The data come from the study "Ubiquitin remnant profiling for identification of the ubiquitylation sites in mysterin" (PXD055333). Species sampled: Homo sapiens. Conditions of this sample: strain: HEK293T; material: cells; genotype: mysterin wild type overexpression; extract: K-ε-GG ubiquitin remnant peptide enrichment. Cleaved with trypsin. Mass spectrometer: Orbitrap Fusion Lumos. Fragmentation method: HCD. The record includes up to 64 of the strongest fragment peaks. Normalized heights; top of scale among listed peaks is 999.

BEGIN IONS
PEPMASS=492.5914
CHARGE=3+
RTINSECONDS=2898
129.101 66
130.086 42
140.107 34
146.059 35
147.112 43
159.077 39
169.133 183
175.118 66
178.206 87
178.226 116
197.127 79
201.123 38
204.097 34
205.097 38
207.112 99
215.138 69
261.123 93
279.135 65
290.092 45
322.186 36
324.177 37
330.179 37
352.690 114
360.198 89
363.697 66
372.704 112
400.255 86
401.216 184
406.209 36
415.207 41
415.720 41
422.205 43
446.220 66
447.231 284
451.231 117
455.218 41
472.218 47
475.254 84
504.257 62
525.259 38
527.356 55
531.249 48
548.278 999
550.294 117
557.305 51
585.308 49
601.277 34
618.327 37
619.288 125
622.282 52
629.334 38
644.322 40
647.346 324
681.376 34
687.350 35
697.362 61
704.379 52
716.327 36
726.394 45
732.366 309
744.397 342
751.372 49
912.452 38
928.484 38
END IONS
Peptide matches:
- FGGK(+114.04)DIPVTSANR, probability 0.99
Modified residues: a diglycine remnant of ubiquitin on K4
Bond coverage: 9 of 12
Taxon: Homo sapiens
Marked peaks: y1 175.118, y3 360.198, y4 447.231, y5 548.278, y6 647.346, y6++ 324.177, y7 744.397, y7++ 372.704, b2 205.097, b4 504.257, b5 619.288, b6 732.366, b8 928.484, y5-NH3 531.249, y6-H2O 629.334, y7-H2O 726.394, y7-H2O++ 363.697, b5-H2O 601.277, b7-H2O++ 406.209, int(SA) 159.077, int(PV-CO) 169.133, int(PV) 197.127, int(VT) 201.123, int(GGK(+114.04)D) 472.218